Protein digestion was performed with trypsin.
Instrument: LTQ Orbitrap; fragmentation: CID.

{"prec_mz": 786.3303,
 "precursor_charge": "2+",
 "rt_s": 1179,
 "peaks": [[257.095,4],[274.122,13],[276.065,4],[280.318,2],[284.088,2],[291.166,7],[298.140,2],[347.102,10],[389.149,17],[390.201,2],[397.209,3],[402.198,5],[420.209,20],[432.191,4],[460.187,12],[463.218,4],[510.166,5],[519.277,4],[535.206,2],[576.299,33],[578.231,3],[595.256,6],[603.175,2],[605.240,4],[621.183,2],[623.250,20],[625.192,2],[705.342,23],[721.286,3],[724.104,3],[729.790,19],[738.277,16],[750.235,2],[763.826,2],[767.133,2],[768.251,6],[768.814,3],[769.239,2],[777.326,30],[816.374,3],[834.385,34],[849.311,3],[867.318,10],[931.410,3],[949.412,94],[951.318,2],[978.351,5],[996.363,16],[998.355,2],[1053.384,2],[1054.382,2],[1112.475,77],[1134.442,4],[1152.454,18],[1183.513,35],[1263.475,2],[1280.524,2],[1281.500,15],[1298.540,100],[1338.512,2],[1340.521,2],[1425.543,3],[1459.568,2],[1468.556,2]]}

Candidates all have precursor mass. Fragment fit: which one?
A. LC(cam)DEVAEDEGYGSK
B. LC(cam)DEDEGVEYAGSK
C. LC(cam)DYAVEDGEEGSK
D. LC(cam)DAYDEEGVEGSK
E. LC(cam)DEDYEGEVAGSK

Answer: D
Matched b and y ions stand at 9 for A, 9 for B, 14 for C, 23 for D and 9 for E.

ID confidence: 99%
What each peak is:
b2: 274.122
internal C(cam)D: 276.065
y3: 291.166
internal C(cam)DA: 347.102
b3: 389.149
y4-H2O: 402.198
y4: 420.209
a4: 432.191
b4: 460.187
internal C(cam)DAY: 510.166
y5: 519.277
y6: 576.299
a5: 595.256
b5-H2O: 605.240
b5: 623.250
y7: 705.342
y13^2+: 729.790
b6: 738.277
p-H2O^2+: 777.326
y8-H2O: 816.374
y8: 834.385
b7-H2O: 849.311
b7: 867.318
y9-H2O: 931.410
y9: 949.412
b8-H2O: 978.351
b8: 996.363
b9: 1053.384
b9 13C: 1054.382
y10: 1112.475
b10-H2O: 1134.442
b10: 1152.454
y11: 1183.513
b11-H2O: 1263.475
y12-H2O: 1280.524
b11: 1281.500
y12: 1298.540
b12: 1338.512
b13: 1425.543